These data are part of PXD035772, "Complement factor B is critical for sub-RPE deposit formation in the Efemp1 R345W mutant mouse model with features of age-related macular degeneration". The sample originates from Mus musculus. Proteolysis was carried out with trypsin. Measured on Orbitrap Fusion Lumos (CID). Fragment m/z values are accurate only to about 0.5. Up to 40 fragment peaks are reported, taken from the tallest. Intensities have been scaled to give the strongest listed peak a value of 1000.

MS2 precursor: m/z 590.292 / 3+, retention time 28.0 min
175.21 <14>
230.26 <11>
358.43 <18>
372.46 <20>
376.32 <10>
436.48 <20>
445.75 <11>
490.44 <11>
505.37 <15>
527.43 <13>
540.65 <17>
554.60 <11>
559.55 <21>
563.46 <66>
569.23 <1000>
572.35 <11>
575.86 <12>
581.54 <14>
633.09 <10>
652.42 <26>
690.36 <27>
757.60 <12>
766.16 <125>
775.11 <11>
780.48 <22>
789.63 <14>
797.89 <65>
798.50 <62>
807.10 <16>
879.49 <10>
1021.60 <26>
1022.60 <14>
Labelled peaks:
b4²⁺	372.46
b7²⁺	559.55
y9-H2O²⁺	569.23
y5	652.42
y6	780.48
b11²⁺	797.89
Assignment: [TMT6plex]-RNNEM[Oxidation]VQFNTDR (99%)
Modifications: a TMT 6/10/11-plex tag on the N-terminus and oxidation on M5
Theoretical neutral mass: 1767.8525 Da
Explained intensity: 66%
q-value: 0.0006
Source protein: Myotilin (Myot, Q9JIF9)
Organism: Mus musculus
Residues whose order the peaks leave open: R1-E4, M5-V6, F8-D11